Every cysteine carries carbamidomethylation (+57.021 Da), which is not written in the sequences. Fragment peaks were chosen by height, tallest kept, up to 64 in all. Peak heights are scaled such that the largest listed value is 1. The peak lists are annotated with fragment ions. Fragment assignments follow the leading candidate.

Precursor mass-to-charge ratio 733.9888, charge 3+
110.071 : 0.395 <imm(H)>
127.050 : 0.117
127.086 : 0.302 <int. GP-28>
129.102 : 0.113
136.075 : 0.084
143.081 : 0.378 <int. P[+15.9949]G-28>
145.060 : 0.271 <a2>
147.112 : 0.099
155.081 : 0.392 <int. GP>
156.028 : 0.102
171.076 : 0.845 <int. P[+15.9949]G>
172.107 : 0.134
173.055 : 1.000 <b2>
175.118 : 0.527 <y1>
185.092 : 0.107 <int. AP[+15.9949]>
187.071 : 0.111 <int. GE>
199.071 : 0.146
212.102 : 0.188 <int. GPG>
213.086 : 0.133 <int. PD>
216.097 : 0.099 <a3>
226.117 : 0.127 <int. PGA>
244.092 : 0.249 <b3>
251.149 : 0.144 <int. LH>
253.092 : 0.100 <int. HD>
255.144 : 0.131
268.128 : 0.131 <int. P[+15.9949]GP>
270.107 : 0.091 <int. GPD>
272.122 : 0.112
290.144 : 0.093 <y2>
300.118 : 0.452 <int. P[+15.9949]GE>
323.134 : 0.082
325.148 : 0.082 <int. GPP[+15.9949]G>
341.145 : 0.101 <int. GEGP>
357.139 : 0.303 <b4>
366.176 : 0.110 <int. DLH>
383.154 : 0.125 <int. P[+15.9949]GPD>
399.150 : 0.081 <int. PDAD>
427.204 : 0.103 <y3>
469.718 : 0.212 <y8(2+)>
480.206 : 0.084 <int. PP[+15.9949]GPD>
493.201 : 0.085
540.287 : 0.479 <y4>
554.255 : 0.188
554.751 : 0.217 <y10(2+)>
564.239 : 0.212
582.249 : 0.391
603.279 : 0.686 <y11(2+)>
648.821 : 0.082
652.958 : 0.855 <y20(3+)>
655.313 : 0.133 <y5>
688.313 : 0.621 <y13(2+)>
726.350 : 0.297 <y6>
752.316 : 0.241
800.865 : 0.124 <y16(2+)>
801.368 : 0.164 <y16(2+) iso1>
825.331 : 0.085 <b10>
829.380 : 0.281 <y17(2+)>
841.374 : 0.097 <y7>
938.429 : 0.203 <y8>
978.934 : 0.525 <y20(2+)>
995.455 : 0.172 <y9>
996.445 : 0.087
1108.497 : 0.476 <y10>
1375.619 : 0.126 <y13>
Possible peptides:
#1 DGAP[+15.9949]GEGPGAP[+15.9949]GPP[+15.9949]GPDADLHDR (70%)

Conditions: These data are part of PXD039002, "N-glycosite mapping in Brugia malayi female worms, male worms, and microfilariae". The sample comes from Brugia malayi. The proteins underwent trypsin digestion. Fragmentation: HCD; instrument: Q Exactive.